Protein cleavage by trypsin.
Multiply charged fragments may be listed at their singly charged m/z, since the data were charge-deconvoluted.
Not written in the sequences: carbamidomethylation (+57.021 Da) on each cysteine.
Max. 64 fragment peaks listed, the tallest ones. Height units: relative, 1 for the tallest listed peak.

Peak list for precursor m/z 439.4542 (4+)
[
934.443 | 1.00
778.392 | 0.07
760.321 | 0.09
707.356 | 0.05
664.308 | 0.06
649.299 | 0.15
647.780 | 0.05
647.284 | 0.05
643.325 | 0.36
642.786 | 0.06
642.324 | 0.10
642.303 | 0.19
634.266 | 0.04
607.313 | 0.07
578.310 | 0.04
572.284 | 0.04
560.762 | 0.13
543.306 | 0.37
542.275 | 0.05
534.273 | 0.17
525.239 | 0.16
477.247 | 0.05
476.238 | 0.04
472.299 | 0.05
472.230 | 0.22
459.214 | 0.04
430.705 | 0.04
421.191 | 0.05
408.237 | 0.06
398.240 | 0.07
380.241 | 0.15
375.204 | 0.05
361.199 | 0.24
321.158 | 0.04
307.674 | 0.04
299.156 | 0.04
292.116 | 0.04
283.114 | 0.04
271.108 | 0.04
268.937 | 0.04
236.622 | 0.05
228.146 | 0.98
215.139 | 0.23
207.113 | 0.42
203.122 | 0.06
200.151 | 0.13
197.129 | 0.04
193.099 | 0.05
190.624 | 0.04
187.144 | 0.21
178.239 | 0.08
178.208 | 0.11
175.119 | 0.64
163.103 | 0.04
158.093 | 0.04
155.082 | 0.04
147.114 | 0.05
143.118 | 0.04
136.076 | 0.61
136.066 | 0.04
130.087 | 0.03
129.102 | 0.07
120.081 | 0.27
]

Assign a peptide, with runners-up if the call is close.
{"RAPM[Oxidation]YADERDLMDR": 0.99}

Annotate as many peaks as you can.
136.076 = imm. Y, 158.093 = y1-NH3+, 163.103 = b3++, 175.119 = y1+, 200.151 = a2+, 228.146 = b2+, 236.622 = b4++, 408.237 = b4-CH4SO+, 421.191 = y3+, 459.214 = y7-NH3++, 472.230 = b4+, 525.239 = y8++, 534.273 = y4+, 560.762 = y9++, 649.299 = y5+, 934.443 = y7+